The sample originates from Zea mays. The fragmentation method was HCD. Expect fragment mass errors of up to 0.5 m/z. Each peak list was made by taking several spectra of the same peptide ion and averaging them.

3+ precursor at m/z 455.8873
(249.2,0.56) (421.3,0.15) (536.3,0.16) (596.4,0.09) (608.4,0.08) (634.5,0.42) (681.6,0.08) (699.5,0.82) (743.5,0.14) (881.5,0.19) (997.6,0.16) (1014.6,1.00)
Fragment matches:
- y8, 1014.6
- y5, 699.5
- y7-18, 881.5
- y8-17, 997.6
- y3-17, 421.3
- b5, 596.4
ID: FGFDEAFNYKK (probable)
Theoretical neutral mass: 1364.6401 Da; Intensity explained: 63%; Stretches of unproven order: F1-F3, D4-E5, F7-K11